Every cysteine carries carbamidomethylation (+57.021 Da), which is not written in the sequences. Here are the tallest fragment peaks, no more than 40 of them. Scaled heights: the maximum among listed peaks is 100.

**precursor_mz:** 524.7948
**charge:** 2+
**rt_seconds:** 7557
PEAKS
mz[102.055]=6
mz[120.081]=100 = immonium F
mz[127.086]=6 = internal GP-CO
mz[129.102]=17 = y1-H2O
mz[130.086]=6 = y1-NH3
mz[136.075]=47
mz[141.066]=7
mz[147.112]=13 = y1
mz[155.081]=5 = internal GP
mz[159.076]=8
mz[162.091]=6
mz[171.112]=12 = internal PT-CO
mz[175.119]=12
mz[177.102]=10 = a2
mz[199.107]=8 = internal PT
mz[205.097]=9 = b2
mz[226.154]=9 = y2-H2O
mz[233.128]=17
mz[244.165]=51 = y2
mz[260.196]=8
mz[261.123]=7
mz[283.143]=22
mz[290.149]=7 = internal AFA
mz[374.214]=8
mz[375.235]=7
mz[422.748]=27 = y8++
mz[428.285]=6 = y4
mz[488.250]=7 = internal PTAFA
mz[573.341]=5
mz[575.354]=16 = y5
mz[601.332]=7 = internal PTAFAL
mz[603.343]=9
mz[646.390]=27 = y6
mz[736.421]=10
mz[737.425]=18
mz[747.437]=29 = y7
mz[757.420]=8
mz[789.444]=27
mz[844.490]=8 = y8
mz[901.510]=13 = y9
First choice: FGPTAFALPK
Match confidence: secure, 99%
Alternative assignments: none
Chemical formula: C52H77N11O12
Precursor mass error: -0.3 ppm
Share of listed intensity explained: 63%
Bond coverage: 8 of 9
Neutral mass: 1047.575 Da
Residues the ladder does not order: A7-L8

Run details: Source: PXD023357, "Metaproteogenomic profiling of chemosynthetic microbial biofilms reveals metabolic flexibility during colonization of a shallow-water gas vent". Protein cleavage by trypsin.